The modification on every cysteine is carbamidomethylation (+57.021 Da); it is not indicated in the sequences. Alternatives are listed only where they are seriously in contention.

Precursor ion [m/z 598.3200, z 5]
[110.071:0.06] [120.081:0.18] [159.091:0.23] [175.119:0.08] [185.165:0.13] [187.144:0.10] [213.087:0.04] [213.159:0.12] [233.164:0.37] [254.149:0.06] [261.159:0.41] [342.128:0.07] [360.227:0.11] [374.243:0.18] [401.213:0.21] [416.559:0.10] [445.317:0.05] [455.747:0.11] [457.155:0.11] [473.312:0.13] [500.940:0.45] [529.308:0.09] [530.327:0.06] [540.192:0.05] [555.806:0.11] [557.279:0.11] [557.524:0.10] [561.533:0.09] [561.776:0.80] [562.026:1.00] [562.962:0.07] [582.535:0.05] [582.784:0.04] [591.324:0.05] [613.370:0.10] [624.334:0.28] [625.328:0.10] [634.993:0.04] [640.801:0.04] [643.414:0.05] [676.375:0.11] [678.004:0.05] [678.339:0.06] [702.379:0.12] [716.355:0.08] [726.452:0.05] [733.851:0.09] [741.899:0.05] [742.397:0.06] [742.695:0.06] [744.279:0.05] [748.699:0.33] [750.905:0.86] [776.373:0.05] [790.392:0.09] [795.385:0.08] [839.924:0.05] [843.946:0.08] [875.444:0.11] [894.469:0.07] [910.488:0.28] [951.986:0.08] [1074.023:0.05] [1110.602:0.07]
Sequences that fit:
#1 IFLVLGTPNEDTWPGVHSLPHFKPER via the M+1 peak (confidence 85%)
Mods: none | Share of listed intensity explained: 59% | Cleavages seen: 17 of 25 | From protein: Cyclin-dependent kinase 14 (CDK14, O94921) | Taxon: Homo sapiens
Fragment assignments:
[110.071:0.06][immonium H] [120.081:0.18][immonium F] [159.091:0.23][immonium W] [175.119:0.08][y1] [185.165:0.13][LV-CO internal] [187.144:0.10][unknown] [213.087:0.04][unknown] [213.159:0.12][LV internal] [233.164:0.37][a2] [254.149:0.06][PGV internal] [261.159:0.41][b2] [342.128:0.07][unknown] [360.227:0.11][FLV internal] [374.243:0.18][b3] [401.213:0.21][y3] [416.559:0.10][y10 3+] [445.317:0.05][a4] [455.747:0.11][y7 2+] [457.155:0.11][unknown] [473.312:0.13][b4] [500.940:0.45][y13 3+] [529.308:0.09][y4] [530.327:0.06][unknown] [540.192:0.05][unknown] [555.806:0.11][y9 2+] [557.279:0.11][unknown] [557.524:0.10][unknown] [561.533:0.09][unknown] [561.776:0.80][unknown] [562.026:1.00][unknown] [562.962:0.07][y14 3+] [582.535:0.05][unknown] [582.784:0.04][unknown] [591.324:0.05][PGVHSL internal] [613.370:0.10][unknown] [624.334:0.28][y10 2+] [625.328:0.10][unknown] [634.993:0.04][y16 3+] [640.801:0.04][unknown] [643.414:0.05][b6] [676.375:0.11][y5] [678.004:0.05][y17 3+] [678.339:0.06][y17 3+ 13C] [702.379:0.12][y12 2+] [716.355:0.08][unknown] [726.452:0.05][b7-H2O] [733.851:0.09][unknown] [741.899:0.05][y13-H2O 2+] [742.397:0.06][y13-NH3 2+] [742.695:0.06][unknown] [744.279:0.05][unknown] [748.699:0.33][unknown] [750.905:0.86][y13 2+] [776.373:0.05][unknown] [790.392:0.09][unknown] [795.385:0.08][unknown] [839.924:0.05][unknown] [843.946:0.08][y14 2+] [875.444:0.11][unknown] [894.469:0.07][y15 2+] [910.488:0.28][y7] [951.986:0.08][y16 2+] [1074.023:0.05][unknown] [1110.602:0.07][y9]

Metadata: The sample analysed here came from Homo sapiens. Enzymatic digestion was performed using trypsin. Fragmentation was done with HCD.